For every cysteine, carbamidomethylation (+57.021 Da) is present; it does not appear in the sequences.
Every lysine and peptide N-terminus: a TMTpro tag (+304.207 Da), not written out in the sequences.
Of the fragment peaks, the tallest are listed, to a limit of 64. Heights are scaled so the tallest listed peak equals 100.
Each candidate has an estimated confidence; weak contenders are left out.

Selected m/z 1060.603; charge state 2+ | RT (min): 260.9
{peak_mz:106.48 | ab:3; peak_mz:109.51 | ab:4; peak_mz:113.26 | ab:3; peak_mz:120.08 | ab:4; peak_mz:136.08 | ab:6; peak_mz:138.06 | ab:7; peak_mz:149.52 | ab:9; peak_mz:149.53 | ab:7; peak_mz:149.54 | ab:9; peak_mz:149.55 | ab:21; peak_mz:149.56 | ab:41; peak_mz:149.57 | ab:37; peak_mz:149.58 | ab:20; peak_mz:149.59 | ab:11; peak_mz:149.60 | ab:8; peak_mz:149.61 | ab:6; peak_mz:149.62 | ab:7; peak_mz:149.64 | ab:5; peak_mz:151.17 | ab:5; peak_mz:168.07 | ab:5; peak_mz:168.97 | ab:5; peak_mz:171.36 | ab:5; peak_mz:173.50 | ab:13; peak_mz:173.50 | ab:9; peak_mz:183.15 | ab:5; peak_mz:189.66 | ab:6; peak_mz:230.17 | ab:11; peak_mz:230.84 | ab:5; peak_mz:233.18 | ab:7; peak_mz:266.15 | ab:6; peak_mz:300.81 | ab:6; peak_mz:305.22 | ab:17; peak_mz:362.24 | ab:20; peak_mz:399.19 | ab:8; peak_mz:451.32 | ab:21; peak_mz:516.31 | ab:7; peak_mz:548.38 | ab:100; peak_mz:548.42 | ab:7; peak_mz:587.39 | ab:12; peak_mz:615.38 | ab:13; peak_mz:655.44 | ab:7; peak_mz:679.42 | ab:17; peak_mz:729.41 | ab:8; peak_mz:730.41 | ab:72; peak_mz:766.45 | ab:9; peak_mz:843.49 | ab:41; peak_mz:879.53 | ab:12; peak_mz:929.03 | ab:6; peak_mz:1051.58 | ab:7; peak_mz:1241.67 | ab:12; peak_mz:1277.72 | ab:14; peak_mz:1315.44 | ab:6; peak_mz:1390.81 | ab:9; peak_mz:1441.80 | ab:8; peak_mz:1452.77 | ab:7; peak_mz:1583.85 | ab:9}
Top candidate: GPGVDLPSVDLSMPK (confidence 99%)
Theoretical neutral mass: 2119.1844 Da
Backbone bonds with an ion: 10 of 14
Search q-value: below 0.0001
Protein match: AHNAK nucleoprotein (Ahnak, E9Q616)
Position in protein: 5062-5076
Organism: Mus musculus
Residues whose order the peaks leave open: P2-G3, P7-D10
Assignments: {"intact tag": 305.22, "b_1+": 362.24, "internal-PSVD": 399.19, "y_1+": 451.32, "b_3+": 516.31, "y_2+": 548.38, "a_4+": 587.39, "b_4+": 615.38, "y_3+": 679.42, "b_5+": 730.41, "y_4+": 766.45, "b_6+": 843.49, "y_5+": 879.53, "b_10+": 1241.67, "y_9+": 1277.72, "y_10+": 1390.81, "b_12+": 1441.80}

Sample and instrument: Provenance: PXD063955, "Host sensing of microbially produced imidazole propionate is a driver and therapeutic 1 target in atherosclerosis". The biological material was derived from Mus musculus. The protease used was trypsin. Fragmentation by HCD; spectra measured on Orbitrap Fusion.